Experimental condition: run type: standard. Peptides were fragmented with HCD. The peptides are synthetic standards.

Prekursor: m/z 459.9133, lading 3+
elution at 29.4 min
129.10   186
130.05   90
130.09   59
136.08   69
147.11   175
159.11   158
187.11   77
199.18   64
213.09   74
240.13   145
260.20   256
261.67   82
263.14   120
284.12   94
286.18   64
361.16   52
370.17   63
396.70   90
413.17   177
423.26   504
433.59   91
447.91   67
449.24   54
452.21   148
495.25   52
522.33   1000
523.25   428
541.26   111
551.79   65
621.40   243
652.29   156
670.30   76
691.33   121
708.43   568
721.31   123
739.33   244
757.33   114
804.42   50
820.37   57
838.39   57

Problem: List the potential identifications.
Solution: EKPDAESVVYLK, probability 0.99

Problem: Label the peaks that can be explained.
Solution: {"y1-18": 129.10, "y1-17": 130.09, "Y immonium": 136.08, "y1": 147.11, "int. SV-28": 159.11, "int. SV": 187.11, "int. PD": 213.09, "b2-18": 240.13, "y2": 260.20, "y4^2+": 261.67, "int. VY": 263.14, "int. PDA": 284.12, "int. SVV": 286.18, "b7-18^2+": 370.17, "int. PDAE": 413.17, "y3": 423.26, "int. SVVY": 449.24, "b4-18": 452.21, "y4": 522.33, "b5-18": 523.25, "b5": 541.26, "y10-18^2+": 551.79, "y5": 621.40, "b6-18": 652.29, "b6": 670.30, "y6": 708.43, "b7-18": 739.33, "b7": 757.33, "b8-18": 838.39}